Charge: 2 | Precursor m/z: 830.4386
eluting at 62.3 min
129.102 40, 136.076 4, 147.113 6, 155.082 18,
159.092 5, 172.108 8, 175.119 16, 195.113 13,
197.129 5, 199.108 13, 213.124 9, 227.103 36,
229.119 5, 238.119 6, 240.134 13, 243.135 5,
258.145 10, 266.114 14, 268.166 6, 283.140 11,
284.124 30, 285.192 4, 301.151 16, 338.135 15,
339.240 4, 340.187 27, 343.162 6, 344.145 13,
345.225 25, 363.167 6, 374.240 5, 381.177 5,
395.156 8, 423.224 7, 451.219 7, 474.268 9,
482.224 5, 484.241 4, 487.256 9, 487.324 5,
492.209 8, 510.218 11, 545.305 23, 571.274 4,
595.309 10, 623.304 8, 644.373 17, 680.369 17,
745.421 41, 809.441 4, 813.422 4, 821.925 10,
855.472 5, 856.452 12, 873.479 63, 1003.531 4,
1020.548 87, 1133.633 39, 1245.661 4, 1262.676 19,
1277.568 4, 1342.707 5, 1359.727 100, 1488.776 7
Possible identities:
- [Carbamyl]-KEPELFQTVAEGLR (very strong)
Molecular formula: C73H118N20O24
Calculated monoisotopic mass: 1658.8628 Da
Mass error: -0.1 ppm
Matched intensity: 71%
Backbone bonds with an ion: 12 of 13
Taxon: Homo sapiens
Precursor neutral mass: 1658.863 Da
Residues the ladder does not order: G12-L13
Peak annotations:
y1 +R: 175.119
y3 +GL: 345.225
y4 +E: 474.268
y5 +A: 545.305
y6 +V: 644.373
y7 +T: 745.421
y8 +Q: 873.479
y9 +F: 1020.548
y10 +L: 1133.633
y11 +E: 1262.676
y12 +P: 1359.727
y12 2+: 680.369
y13 +E: 1488.776
b1 +[Carbamyl]-K: 172.108
b2 +E: 301.151
y8-H2O: 855.472
y8-NH3: 856.452
y9-NH3: 1003.531
y12-NH3: 1342.707
b2-H2O: 283.140
b2-NH3: 284.124
b3-NH3: 381.177
b4-NH3: 510.218
b5-NH3: 623.304
precursor-NH3 2+: 821.925
int. EP-CO: 199.108
int. EP: 227.103
int. EL: 243.135
int. PEL: 340.187
int. PELF: 487.256

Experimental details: Sample origin: Homo sapiens. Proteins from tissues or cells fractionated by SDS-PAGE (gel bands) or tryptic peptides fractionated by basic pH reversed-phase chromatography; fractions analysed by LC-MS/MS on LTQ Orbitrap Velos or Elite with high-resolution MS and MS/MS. Sample details: clinical group: histologically normal; time: adult; material: monocytes; extract: basic reversed-phase peptide fractionation; method: basic reversed-phase fractionation, LTQ Orbitrap Elite; fraction: 13. Proteins were cut into peptides with trypsin. Fragmentation was done with HCD.